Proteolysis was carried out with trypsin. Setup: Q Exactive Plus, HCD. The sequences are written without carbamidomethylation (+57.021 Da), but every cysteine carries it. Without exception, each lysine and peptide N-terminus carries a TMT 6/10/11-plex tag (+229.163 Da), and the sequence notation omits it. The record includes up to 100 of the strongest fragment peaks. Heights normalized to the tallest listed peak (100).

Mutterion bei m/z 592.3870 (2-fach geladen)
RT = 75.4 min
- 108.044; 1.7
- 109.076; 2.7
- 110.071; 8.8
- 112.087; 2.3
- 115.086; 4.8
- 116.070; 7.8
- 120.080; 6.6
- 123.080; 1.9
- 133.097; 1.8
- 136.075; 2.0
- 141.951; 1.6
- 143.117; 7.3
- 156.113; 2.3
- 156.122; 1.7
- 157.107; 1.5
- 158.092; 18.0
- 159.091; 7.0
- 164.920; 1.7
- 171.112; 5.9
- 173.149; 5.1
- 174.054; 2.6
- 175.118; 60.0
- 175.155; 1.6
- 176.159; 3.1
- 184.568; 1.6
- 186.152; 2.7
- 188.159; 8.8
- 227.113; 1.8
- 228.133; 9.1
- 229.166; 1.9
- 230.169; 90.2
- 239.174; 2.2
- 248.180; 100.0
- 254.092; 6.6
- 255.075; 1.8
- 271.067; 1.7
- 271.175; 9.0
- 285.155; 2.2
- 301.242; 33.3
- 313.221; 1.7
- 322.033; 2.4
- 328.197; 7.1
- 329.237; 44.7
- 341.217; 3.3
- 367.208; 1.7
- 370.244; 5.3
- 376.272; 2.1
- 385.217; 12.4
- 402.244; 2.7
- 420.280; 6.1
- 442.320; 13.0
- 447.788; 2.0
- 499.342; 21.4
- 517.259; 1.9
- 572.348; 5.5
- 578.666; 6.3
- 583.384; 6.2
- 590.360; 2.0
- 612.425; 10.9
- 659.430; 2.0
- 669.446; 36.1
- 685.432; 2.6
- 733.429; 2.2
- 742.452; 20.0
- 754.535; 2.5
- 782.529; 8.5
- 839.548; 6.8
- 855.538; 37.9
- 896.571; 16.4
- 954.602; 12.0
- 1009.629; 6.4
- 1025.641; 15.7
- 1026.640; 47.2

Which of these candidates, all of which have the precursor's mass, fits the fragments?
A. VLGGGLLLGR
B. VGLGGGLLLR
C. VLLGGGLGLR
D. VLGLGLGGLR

The answer is D. b and y ions that find a matching peak: 8 for A, 6 for B, 10 for C and 14 for D.

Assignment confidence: very strong
What each peak is: 175.118 y(1)+; 402.244 y(4)+; 572.348 y(6)+; 685.432 y(7)+; 742.452 y(8)+; 855.538 y(9)+; 329.237 b(1)+; 442.320 b(2)+; 499.342 b(3)+; 612.425 b(4)+; 669.446 b(5)+; 782.529 b(6)+; 839.548 b(7)+; 896.571 b(8)+; 157.107 y(1)-H2O+; 158.092 y(1)-NH3+; 271.175 y(2)-NH3+; 328.197 y(3)-NH3+; 385.217 y(4)-NH3+; 301.242 a(1)+; 754.535 a(6)+; 583.384 p-H2O++; 143.117 int. LG-CO; 171.112 int. LG; 228.133 int. GLG; 285.155 int. GLGG; 341.217 int. LGLG; 112.087 Imm-R-NH3; 230.169 cleaved tag